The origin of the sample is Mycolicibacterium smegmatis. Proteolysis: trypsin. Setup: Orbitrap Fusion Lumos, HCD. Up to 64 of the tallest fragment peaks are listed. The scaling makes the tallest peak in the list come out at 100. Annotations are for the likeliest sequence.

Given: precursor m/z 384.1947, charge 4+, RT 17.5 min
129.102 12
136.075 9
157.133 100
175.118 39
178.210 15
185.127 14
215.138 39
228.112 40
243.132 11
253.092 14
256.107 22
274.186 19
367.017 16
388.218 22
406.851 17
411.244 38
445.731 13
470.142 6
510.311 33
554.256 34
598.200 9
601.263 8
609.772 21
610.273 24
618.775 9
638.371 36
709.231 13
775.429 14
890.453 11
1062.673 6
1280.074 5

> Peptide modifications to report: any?
Yes, record carbamidomethylation on C6.

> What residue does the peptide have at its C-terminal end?
Arginine, written R.

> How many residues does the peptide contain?
It has 13 residues.

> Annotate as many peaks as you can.
| m/z | ion |
|---|---|
| 157.13 | a2 |
| 175.12 | y1 |
| 185.13 | b2 |
| 215.14 | internal LE-CO |
| 243.13 | internal LE |
| 253.09 | internal DH |
| 274.19 | y2 |
| 388.22 | y6(2+) |
| 411.24 | y3 |
| 445.73 | y7(2+) |
| 470.14 | internal GC[Carbamidomethyl]DH |
| 510.31 | y4 |
| 554.26 | y9(2+) |
| 609.77 | y10-H2O(2+) |
| 610.27 | y10-H2O(2+) 13C |
| 618.78 | y10(2+) |
| 638.37 | y5 |
| 775.43 | y6 |
| 890.45 | y7 |

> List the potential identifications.
AILEGC[Carbamidomethyl]DHQVHVR (confidence 0.99)

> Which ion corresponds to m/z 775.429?
The peak at m/z 775.429 belongs to y6, i.e. the last 6 residues (HQVHVR), charge 1+.

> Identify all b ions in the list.
b2.